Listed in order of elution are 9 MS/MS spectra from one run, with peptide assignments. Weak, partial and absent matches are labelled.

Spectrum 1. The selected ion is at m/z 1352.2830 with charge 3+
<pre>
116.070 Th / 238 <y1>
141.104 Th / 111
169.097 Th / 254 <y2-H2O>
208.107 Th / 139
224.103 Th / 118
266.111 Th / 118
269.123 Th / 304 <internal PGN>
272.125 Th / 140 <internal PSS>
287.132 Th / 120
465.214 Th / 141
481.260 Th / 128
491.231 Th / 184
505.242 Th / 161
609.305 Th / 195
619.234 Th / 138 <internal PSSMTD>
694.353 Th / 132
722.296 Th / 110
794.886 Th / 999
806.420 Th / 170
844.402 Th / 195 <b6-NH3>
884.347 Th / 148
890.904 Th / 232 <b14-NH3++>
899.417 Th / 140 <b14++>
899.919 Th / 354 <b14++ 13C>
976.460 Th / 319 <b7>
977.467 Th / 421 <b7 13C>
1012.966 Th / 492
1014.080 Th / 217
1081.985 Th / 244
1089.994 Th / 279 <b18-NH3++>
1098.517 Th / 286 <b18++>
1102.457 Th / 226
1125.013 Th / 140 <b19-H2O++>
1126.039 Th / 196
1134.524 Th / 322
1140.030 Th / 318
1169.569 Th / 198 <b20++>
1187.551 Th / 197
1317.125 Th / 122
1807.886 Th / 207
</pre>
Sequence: [TMTpro]-NAGNAEDPHTETQQPEATAAATSNPSSMTDTPGNPAAP via the M+2 peak
Confidence: toss-up

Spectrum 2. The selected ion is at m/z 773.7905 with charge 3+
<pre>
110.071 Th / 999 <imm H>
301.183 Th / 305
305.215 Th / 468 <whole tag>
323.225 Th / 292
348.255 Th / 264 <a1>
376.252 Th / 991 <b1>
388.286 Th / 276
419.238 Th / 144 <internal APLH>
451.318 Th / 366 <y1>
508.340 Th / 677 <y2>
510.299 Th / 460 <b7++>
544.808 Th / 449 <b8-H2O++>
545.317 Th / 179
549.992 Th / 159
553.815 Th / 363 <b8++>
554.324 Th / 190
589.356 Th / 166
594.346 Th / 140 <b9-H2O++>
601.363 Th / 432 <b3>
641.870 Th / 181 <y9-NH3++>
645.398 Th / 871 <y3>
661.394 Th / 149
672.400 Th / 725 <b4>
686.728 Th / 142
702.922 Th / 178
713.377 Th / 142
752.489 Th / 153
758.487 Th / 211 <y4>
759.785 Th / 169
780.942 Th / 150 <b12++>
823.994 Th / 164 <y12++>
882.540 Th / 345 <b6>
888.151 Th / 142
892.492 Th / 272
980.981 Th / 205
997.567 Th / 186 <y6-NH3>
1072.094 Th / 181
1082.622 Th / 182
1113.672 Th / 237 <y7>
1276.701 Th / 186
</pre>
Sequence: [TMTpro]-APQAPLHSVVQQLHGK[TMTpro] via the M+1 peak
Confidence: near certain

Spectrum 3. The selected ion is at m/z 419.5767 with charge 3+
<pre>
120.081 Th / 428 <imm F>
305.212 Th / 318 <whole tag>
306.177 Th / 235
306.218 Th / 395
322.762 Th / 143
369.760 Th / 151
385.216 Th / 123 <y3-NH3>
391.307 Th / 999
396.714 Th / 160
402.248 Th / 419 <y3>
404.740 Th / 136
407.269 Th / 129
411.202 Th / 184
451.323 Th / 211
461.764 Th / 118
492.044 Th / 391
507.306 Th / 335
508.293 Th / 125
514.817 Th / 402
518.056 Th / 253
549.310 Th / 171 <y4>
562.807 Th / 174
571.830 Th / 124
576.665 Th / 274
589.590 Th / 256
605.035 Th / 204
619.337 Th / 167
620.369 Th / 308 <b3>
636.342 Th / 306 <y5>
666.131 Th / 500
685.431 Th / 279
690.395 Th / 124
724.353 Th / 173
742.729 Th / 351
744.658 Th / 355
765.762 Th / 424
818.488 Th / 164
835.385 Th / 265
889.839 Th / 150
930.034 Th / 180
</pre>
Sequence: [TMTpro]-MALSFVQR via the M+1 peak
Confidence: long shot

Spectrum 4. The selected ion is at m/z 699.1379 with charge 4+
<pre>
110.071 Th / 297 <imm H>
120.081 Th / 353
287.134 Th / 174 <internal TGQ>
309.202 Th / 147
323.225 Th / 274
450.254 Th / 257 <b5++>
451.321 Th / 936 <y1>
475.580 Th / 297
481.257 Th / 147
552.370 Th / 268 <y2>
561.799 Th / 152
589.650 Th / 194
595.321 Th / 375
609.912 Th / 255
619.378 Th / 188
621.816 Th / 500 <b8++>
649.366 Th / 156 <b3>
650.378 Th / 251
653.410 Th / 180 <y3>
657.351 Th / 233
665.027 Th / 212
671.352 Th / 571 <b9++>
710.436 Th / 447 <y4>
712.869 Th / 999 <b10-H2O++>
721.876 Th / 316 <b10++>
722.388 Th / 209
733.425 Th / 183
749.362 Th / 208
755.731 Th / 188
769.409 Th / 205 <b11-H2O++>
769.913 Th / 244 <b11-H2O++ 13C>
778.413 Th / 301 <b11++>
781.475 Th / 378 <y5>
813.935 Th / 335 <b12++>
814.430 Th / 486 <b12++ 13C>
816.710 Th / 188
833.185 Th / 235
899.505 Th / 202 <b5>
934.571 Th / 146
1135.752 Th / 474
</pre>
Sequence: [TMTpro]-C[Carbamidomethyl]LAIHPDMVTIATGQVAGTTK[TMTpro] via the M+1 peak
Confidence: near certain

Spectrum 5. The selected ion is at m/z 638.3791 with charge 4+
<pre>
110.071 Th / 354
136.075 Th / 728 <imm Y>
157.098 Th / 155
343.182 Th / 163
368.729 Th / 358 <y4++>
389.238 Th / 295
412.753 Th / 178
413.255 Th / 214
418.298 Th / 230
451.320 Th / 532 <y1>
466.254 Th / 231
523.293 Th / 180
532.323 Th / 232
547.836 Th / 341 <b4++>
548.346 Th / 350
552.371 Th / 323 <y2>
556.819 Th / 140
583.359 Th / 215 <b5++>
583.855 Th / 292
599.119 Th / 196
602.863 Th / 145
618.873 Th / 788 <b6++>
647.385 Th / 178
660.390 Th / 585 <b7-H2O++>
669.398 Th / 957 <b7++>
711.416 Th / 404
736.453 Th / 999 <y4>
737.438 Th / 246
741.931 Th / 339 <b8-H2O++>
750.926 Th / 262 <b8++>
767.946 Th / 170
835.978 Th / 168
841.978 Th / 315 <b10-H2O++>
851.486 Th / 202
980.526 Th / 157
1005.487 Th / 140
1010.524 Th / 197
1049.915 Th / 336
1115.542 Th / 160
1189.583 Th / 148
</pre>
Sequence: [TMTpro]-K[TMTpro]LEDAATYLSLPSTK[TMTpro] via the M+1 peak
Confidence: near certain

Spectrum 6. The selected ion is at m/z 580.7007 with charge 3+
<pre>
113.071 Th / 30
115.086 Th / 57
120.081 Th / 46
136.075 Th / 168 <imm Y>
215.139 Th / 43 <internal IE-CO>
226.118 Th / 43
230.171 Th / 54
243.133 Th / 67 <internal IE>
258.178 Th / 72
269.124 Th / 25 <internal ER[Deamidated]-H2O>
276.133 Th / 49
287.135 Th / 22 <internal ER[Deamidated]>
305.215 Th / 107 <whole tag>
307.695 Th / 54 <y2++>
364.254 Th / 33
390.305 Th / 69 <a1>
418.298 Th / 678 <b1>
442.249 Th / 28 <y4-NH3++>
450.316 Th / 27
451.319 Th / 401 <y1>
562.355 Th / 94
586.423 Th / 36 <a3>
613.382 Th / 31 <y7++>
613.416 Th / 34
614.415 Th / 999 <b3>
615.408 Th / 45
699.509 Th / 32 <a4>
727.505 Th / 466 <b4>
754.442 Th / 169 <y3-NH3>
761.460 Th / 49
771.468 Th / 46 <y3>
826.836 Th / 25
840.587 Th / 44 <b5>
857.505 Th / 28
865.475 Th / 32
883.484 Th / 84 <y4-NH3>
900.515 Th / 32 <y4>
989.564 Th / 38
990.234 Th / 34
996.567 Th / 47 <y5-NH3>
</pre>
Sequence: [TMTpro]-IPVIIER[Deamidated]YK[TMTpro]
Confidence: very likely

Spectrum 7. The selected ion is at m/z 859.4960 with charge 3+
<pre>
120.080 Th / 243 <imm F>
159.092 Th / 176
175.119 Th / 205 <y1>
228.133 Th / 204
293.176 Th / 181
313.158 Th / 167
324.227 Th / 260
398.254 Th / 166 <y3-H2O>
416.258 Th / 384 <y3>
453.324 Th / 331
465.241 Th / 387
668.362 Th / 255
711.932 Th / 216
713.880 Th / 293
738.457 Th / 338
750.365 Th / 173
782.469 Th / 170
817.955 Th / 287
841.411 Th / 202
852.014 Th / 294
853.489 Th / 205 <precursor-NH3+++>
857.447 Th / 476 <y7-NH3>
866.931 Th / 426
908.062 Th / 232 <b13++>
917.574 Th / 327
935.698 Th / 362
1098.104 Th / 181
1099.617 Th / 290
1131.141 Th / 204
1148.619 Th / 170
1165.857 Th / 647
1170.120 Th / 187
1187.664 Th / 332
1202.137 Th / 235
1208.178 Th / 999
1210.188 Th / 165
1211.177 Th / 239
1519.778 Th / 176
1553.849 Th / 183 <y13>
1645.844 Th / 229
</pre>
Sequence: [TMTpro]-LFTTVRPLIEVQLSEEQIR via the M+1 peak
Confidence: long shot

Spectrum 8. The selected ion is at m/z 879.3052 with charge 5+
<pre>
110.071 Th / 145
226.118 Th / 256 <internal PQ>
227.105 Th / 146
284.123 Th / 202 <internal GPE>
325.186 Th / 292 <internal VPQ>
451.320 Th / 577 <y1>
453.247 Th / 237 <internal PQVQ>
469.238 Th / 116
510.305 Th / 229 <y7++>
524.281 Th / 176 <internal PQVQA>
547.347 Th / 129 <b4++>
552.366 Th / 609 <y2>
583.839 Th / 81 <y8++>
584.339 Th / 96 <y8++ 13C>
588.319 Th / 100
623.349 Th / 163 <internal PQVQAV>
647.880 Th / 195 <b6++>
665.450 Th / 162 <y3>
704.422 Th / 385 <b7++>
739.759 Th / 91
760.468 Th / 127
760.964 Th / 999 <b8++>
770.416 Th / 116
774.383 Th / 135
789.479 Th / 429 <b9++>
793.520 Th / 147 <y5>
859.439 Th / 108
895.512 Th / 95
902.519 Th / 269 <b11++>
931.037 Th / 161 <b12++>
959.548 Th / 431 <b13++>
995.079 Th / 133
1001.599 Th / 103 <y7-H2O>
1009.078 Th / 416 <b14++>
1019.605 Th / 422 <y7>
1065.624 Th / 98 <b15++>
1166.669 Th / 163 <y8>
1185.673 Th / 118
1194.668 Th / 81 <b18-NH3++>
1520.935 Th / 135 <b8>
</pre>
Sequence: [TMTpro]-IK[TMTpro]QDSNLIGPEGGVLSSTVVPQVQAVFPEGALTK[TMTpro] via the M+1 peak
Confidence: very likely

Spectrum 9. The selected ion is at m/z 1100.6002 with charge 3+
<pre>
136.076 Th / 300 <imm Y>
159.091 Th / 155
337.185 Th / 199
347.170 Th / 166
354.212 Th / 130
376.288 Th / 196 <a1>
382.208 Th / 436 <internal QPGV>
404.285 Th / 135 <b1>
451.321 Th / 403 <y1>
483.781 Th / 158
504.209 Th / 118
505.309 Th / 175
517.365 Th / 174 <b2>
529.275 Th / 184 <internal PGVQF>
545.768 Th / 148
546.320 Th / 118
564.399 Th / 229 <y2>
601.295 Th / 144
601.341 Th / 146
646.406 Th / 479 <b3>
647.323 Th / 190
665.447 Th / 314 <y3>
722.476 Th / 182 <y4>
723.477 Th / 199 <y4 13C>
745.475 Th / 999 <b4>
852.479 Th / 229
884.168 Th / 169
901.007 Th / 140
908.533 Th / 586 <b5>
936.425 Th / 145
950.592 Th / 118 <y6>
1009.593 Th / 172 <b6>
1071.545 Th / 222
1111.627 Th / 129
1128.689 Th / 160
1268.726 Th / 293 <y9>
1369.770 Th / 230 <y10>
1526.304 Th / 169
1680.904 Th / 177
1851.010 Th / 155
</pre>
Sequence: [TMTpro]-VLEVYTTQPGVQFYTGNFLDGTLK[TMTpro] via the M+1 peak
Confidence: near certain

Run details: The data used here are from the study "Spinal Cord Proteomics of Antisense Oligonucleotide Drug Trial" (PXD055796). Organism of origin: Homo sapiens. Recorded for this sample: run type: fraction series; material: spinal cord tissue; extract: high-pH reversed-phase peptide fraction; fraction: 23. enzyme=trypsin. Tandem mass spectra were obtained on Orbitrap Astral by means of HCD fragmentation.